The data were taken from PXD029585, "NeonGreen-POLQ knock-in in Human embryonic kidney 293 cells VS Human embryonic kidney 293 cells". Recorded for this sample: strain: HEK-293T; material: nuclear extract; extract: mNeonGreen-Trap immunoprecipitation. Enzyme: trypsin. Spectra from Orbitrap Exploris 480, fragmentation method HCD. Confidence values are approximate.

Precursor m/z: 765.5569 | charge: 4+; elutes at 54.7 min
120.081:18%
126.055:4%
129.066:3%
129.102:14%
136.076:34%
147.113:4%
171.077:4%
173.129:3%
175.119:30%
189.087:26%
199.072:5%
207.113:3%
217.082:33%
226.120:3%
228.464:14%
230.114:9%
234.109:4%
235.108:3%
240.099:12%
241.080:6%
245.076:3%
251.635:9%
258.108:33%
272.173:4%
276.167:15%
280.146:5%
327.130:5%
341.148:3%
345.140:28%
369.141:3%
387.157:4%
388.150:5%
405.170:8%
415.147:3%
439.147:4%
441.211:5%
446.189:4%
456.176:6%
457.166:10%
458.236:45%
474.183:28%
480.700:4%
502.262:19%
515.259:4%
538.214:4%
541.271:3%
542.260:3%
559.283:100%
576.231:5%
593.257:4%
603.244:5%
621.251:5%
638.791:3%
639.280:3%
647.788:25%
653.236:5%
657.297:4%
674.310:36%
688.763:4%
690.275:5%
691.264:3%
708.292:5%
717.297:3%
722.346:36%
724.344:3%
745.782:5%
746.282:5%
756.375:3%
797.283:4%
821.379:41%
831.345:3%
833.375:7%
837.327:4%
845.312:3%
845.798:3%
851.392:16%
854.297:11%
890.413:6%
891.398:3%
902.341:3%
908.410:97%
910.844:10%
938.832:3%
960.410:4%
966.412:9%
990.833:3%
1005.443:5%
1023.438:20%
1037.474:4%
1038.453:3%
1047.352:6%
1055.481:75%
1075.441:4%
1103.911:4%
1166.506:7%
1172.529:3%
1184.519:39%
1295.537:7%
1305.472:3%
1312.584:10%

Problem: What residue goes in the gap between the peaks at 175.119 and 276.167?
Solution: Measured gap 101.048 versus residue mass 101.048: a match to threonine (T).

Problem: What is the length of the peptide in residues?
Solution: Residue count: 28.

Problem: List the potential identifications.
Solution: KDKDDDGGEDDDANCNLICGDEYGPETR
Confidence: 99%
Not ruled out: none in contention

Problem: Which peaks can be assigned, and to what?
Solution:
| m/z | ion |
|---|---|
| 559.283 | y5+ |
| 722.346 | y6+ |
| 136.076 | Imm-Y |
| 175.119 | y1+ |
| 1023.438 | y9+ |
| 502.262 | y4+ |
| 851.392 | y7+ |
| 276.167 | y2+ |
| 854.297 | b16++ |
| 910.844 | b17++ |
| 251.635 | y4++ |
| 966.412 | y8+ |
| 833.375 | y7-H2O+ |
| 653.236 | b12++ |
| 746.282 | b14++ 13C |
| 745.782 | b14++ |
| 280.146 | y5++ |
| 538.214 | b10++ |
| 688.763 | b13++ |
| 797.283 | b15++ |
| 480.700 | b9++ |
| 717.297 | b6+ |
| 845.798 | b16-NH3++ |
| 902.341 | b17-NH3++ |
| 541.271 | y5-H2O+ |
| 1305.472 | b12+ |
| 542.260 | y5-NH3+ |
| 226.120 | b2-H2O+ |
| 831.345 | b8+ |
Probably co-isolated: SEQEFSFDTPADR [z=2] - b2+ 217.082, b3+ 345.140, y4+ 458.236, b4+ 474.183, b5+ 621.251, y6+ 674.310, y7+ 821.379, y8+ 908.410, y9+ 1055.481, y10+ 1184.519, y11+ 1312.584